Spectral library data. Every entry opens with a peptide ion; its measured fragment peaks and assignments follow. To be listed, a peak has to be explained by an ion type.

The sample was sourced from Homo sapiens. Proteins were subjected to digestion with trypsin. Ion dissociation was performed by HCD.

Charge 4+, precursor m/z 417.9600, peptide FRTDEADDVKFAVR
102.055 17 <imm(E)>, 120.081 100 <imm(F)>, 158.092 8 <y1-NH3+>, 171.112 8 <internal-AV>,
175.119 48 <y1+>, 228.170 9 <internal-VK>, 257.161 8 <y2-NH3+>, 274.187 10 <y2+>,
287.150 29 <b2-NH3+>, 302.096 13 <internal-ADD>, 304.175 11 <b2+>, 310.698 12 <y5++>,
345.224 23 <y3+>, 360.229 7 <y6++>, 373.180 11 <internal-RTD>, 475.262 8 <y8++>,
492.292 97 <y4+>, 520.250 54 <b4+>, 620.386 46 <y5+>, 621.294 11 <a5+>,
649.290 23 <b5+>
Assignment confidence: 90%

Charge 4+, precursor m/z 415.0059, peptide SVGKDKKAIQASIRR
159.114 62 <a2+>, 175.120 7 <y1+>, 186.125 10 <internal-GK>, 187.109 9 <b2+>,
226.120 2 <b3-H2O+>, 244.131 40 <b3+>, 390.922 14 <y10+++>, 422.267 8 <y7++>,
429.262 8 <y11+++>, 457.783 40 <y8++>, 487.254 13 <b5+>, 490.970 100 <y13+++>,
521.831 27 <y9++>, 523.994 6 <y14+++>, 585.880 16 <y10++>, 643.393 26 <y11++>
Assignment confidence: 99%

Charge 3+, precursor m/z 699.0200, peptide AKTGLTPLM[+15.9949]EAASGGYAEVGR
102.055 18 <imm(E)>, 136.075 100 <imm(Y)>, 158.092 16 <y1-NH3+>, 175.119 60 <y1+>,
200.139 9 <b2+>, 215.139 21 <internal-LT>, 232.139 15 <y2+>, 277.085 15 <internal-M[+15.9949]E>,
331.207 21 <y3+>, 358.178 9 <internal-PLM[+15.9949]>, 531.285 25 <y5+>, 751.369 27 <y7+>,
808.389 52 <y8+>, 895.427 57 <y9+>, 966.463 51 <y10+>, 1037.503 20 <y11+>
Assignment confidence: 99%

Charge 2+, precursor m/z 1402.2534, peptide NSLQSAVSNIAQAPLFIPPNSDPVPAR
175.121 8 <y1+>, 202.085 6 <b2+>, 297.159 4 <b3-H2O+>, 315.170 11 <b3+>,
326.186 6 <y3-NH3+>, 329.186 3 <internal-SLQ>, 343.213 28 <y3+>, 358.216 3 <internal-PLF>,
386.207 5 <internal-QSAV>, 443.231 6 <b4+>, 511.221 4 <internal-PPNSD>, 530.264 3 <b5+>,
539.337 89 <y5+>, 583.291 6 <b6-H2O+>, 584.281 4 <b6-NH3+>, 601.302 7 <b6+>,
654.369 3 <y6+>, 682.361 5 <b7-H2O+>, 683.347 7 <b7-NH3+>, 700.371 9 <b7+>,
952.497 5 <y9+>, 997.511 3 <b10-NH3+>, 1014.535 9 <b10+>, 1032.531 3 <y10-NH3+>,
1049.550 100 <y10+>, 1162.637 7 <y11+>, 1267.650 3 <b13-NH3+>, 1284.672 6 <b13+>,
1519.847 14 <y14+>
Assignment confidence: 99%